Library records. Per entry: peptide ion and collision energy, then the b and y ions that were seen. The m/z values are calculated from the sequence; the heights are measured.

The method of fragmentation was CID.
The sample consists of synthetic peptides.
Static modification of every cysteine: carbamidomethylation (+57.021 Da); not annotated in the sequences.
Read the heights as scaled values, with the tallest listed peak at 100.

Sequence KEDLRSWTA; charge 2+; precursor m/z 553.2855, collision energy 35
191.1026 9 <y2>
258.1448 10 <b2>
321.6821 1 <b5²⁺>
367.2032 1 <y6²⁺>
373.1718 29 <b3>
377.1819 2 <y3>
458.2378 24 <b7²⁺>
464.2140 3 <y4>
486.2558 18 <b4>
489.2380 2 <y8²⁺>
508.7616 98 <b8²⁺>
620.3151 14 <y5>
642.3569 12 <b5>
729.3890 5 <b6>
733.3992 71 <y6>
848.4261 67 <y7>
915.4683 14 <b7>
977.4687 100 <y8>
1016.5160 1 <b8>

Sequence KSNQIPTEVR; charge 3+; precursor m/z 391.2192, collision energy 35
175.1190 2 <y1>
202.1186 1 <y3²⁺>
216.1343 1 <b2>
229.6215 1 <b4²⁺>
274.1874 1 <y2>
286.1635 15 <b5²⁺>
301.1689 15 <y5²⁺>
330.1772 1 <b3>
334.6899 1 <b6²⁺>
357.7109 3 <y6²⁺>
385.2138 100 <b7²⁺>
403.2299 1 <y3>
421.7402 1 <y7²⁺>
458.2358 19 <b4>
478.7616 1 <y8²⁺>
499.2693 1 <b9²⁺>
504.2776 2 <y4>
522.2776 1 <y9²⁺>
571.3198 12 <b5>
601.3304 16 <y5>
668.3726 1 <b6>
769.4203 1 <b7>

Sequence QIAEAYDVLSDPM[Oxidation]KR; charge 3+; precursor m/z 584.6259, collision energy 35
175.1190 2 <y1>
242.1499 5 <b2>
274.1547 11 <y4²⁺>
303.2139 1 <y2>
313.1870 2 <b3>
375.1842 3 <y6²⁺>
431.7262 3 <y7²⁺>
442.2296 1 <b4>
450.2493 2 <y3>
481.2604 11 <y8²⁺>
547.3021 56 <y4>
620.3055 45 <y10²⁺>
655.8241 100 <y11²⁺>
662.3290 1 <y5>
676.3301 1 <b6>
720.3454 46 <y12²⁺>
749.3610 2 <y6>
755.8640 79 <y13²⁺>
789.3795 2 <b14²⁺>
791.3570 30 <b7>
812.4060 5 <y14²⁺>
862.4451 1 <y7>
890.4254 1 <b8>
961.5135 1 <y8>
1003.5095 1 <b9>
1205.5685 1 <b11>
1239.6038 1 <y10>

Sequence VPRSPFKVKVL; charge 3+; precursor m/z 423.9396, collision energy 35
132.1019 12 <y1>
177.1184 1 <b3²⁺>
180.1363 1 <y3²⁺>
197.1284 1 <b2>
220.6344 1 <b4²⁺>
231.1703 6 <y2>
269.1608 2 <b5²⁺>
293.7180 7 <y5²⁺>
342.6950 7 <b6²⁺>
353.2296 4 <b3>
359.2653 10 <y3>
367.2522 17 <y6²⁺>
406.7425 15 <b7²⁺>
440.2616 4 <b4>
456.2767 19 <b8²⁺>
458.3337 23 <y4>
459.2946 6 <y8²⁺>
520.3242 37 <b9²⁺>
537.3143 8 <b5>
537.3452 8 <y9²⁺>
569.8584 100 <b10²⁺>
585.8715 77 <y10²⁺>
586.4286 85 <y5>
684.3828 21 <b6>
733.4971 9 <y6>
812.4777 4 <b7>
830.5499 1 <y7>
911.5461 5 <b8>
1039.6411 1 <b9>

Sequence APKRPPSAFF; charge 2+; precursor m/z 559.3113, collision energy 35
166.0863 2 <y1>
169.0972 1 <b2>
275.6766 1 <b5²⁺>
297.1921 3 <b3>
313.1547 11 <y2>
324.2030 1 <b6²⁺>
367.7190 4 <b7²⁺>
384.1918 5 <y3>
403.2376 6 <b8²⁺>
411.2189 1 <y7²⁺>
453.2932 24 <b4>
471.2238 1 <y4>
475.2664 38 <y8²⁺>
476.7718 100 <b9²⁺>
523.7927 57 <y9²⁺>
550.3460 20 <b5>
568.2766 1 <y5>
647.3987 2 <b6>
665.3293 32 <y6>
734.4308 2 <b7>
805.4679 17 <b8>
821.4304 15 <y7>
949.5254 12 <y8>
952.5363 10 <b9>
1046.5781 1 <y9>

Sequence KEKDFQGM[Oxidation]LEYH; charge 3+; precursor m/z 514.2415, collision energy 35
156.0768 34 <y1>
251.1370 1 <b4²⁺>
258.1448 4 <b2>
281.1370 3 <y4²⁺>
319.1401 100 <y2>
324.6712 7 <b5²⁺>
354.6547 9 <y5²⁺>
383.1654 13 <y6²⁺>
386.2398 11 <b3>
388.7005 10 <b6²⁺>
417.2112 2 <b7²⁺>
447.1947 10 <y7²⁺>
448.1827 30 <y3>
490.7289 10 <b8²⁺>
501.2667 13 <b4>
520.7289 11 <y8²⁺>
547.2710 11 <b9²⁺>
561.2667 55 <y4>
578.2424 3 <y9²⁺>
611.7922 50 <b10²⁺>
642.2899 46 <y10²⁺>
648.3351 60 <b5>
706.8112 90 <y11²⁺>
708.3021 25 <y5>
765.3236 86 <y6>
776.3937 11 <b6>
833.4152 4 <b7>
893.3822 1 <y7>
980.4506 2 <b8>
1040.4506 2 <y8>
1093.5347 1 <b9>
1155.4775 3 <y9>
1222.5773 1 <b10>

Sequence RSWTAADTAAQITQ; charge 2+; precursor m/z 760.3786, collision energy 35
244.1404 1 <b2>
248.1241 25 <y2>
361.2082 11 <y3>
430.2197 3 <b3>
445.2118 1 <b8²⁺>
480.7303 6 <b9²⁺>
489.2667 13 <y4>
516.2489 9 <b10²⁺>
531.2674 5 <b4>
560.3038 13 <y5>
580.2782 24 <b11²⁺>
602.3045 9 <b5>
631.3409 9 <y6>
636.8202 35 <b12²⁺>
673.3416 22 <b6>
687.3441 68 <b13²⁺>
732.3887 16 <y7>
788.3686 13 <b7>
847.4156 7 <y8>
889.4163 14 <b8>
918.4527 5 <y9>
960.4534 36 <b9>
989.4898 3 <y10>
1031.4905 38 <b10>
1090.5375 2 <y11>
1159.5491 50 <b11>
1272.6332 100 <b12>
1276.6168 2 <y12>
1363.6488 1 <y13>
1373.6808 30 <b13>

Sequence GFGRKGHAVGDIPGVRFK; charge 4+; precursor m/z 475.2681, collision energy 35
147.1128 1 <y1>
183.7884 1 <y4³⁺>
201.7836 1 <b6³⁺>
202.7956 1 <y5³⁺>
205.0972 2 <b2>
235.1465 1 <y6³⁺>
247.4699 1 <b7³⁺>
262.1186 1 <b3>
271.1489 1 <b8³⁺>
272.8412 1 <y7³⁺>
273.6610 1 <b5²⁺>
275.1790 1 <y4²⁺>
294.1812 1 <y2>
302.1717 1 <b6²⁺>
303.6897 1 <y5²⁺>
304.1717 1 <b9³⁺>
311.1835 1 <y8³⁺>
323.1789 1 <b10³⁺>
352.2161 65 <y6²⁺>
361.5212 5 <b11³⁺>
363.2135 1 <y10³⁺>
370.7012 13 <b7²⁺>
406.2197 9 <b8²⁺>
408.7581 44 <y7²⁺>
418.2197 3 <b4>
431.5668 1 <b13³⁺>
432.5788 3 <y12³⁺>
450.2823 3 <y3>
450.5739 3 <b14³⁺>
455.7539 9 <b9²⁺>
466.2716 4 <y8²⁺>
483.5967 1 <b15³⁺>
484.2647 2 <b10²⁺>
494.7823 3 <y9²⁺>
535.6304 4 <b16³⁺>
541.7781 100 <b11²⁺>
544.3166 4 <y10²⁺>
546.3147 3 <b5>
546.3180 3 <y15³⁺>
549.3508 6 <y4>
565.3251 7 <y16³⁺>
579.8351 9 <y11²⁺>
584.6533 21 <b17³⁺>
598.3202 57 <b12²⁺>
603.3362 2 <b6>
606.3722 28 <y5>
614.3480 2 <y17³⁺>
646.8466 1 <b13²⁺>
648.3646 2 <y12²⁺>
675.3573 4 <b14²⁺>
676.8753 2 <y13²⁺>
703.4250 29 <y6>
724.8915 1 <b15²⁺>
740.3951 1 <b7>
811.4322 1 <b8>
816.5090 1 <y7>
876.4763 1 <b17²⁺>
910.5006 1 <b9>
967.5220 1 <b10>
988.5574 1 <y9>
1082.5490 1 <b11>
1087.6259 1 <y10>

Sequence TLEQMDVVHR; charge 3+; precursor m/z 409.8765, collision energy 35
215.1390 60 <b2>
255.6610 10 <y4²⁺>
312.1779 16 <y2>
344.1816 6 <b3>
411.2463 4 <y3>
472.2402 4 <b4>
507.2453 100 <y8²⁺>
510.3147 9 <y4>
527.2553 2 <b9²⁺>
563.7873 26 <y9²⁺>
603.2807 3 <b5>
625.3416 7 <y5>
718.3076 8 <b6>
756.3821 9 <y6>
817.3760 3 <b7>
884.4407 1 <y7>
916.4445 1 <b8>

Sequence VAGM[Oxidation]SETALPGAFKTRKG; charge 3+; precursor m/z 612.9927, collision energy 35
204.1343 1 <y2>
228.1343 3 <b3>
231.1452 1 <y4²⁺>
295.1927 1 <y5²⁺>
360.2354 1 <y3>
368.7269 1 <y6²⁺>
375.1697 5 <b4>
404.2454 1 <y7²⁺>
432.7561 1 <y8²⁺>
461.2831 2 <y4>
462.2017 1 <b5>
481.2825 21 <y9²⁺>
537.8246 12 <y10²⁺>
573.3431 16 <y11²⁺>
623.8669 26 <y12²⁺>
688.3882 24 <y13²⁺>
688.8476 24 <b14²⁺>
692.2920 1 <b7>
731.9042 47 <y14²⁺>
736.4464 2 <y6>
739.3714 1 <b15²⁺>
763.3291 1 <b8>
805.4219 10 <y15²⁺>
807.4835 1 <y7>
817.4219 1 <b16²⁺>
833.9327 100 <y16²⁺>
864.5050 1 <y8>
869.4512 23 <y17²⁺>
876.4131 2 <b9>
881.4694 1 <b17²⁺>
961.5578 6 <y9>
973.4659 1 <b10>
1030.4874 1 <b11>
1074.6418 3 <y10>
1101.5245 1 <b12>
1145.6790 1 <y11>
1246.7267 1 <y12>
1248.5929 1 <b13>
1462.8013 1 <y14>
1477.7356 1 <b15>

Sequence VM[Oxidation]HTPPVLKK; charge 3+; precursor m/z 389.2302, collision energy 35
138.1075 1 <y2²⁺>
147.1128 19 <y1>
192.5886 1 <b3²⁺>
194.6496 5 <y3²⁺>
243.1125 19 <b4²⁺>
244.1838 1 <y4²⁺>
247.1111 24 <b2>
275.2078 8 <y2>
291.6389 26 <b5²⁺>
292.7101 14 <y5²⁺>
340.1653 46 <b6²⁺>
341.2365 100 <y6²⁺>
388.2918 2 <y3>
389.6995 1 <b7²⁺>
391.7604 1 <y7²⁺>
446.2415 5 <b8²⁺>
460.2898 83 <y8²⁺>
485.2177 38 <b4>
487.3603 41 <y4>
510.2890 23 <b9²⁺>
533.8075 36 <y9²⁺>
582.2704 3 <b5>
584.4130 72 <y5>
679.3232 4 <b6>
681.4658 22 <y6>
778.3916 4 <b7>
782.5134 2 <y7>
891.4757 9 <b8>
919.5724 1 <y8>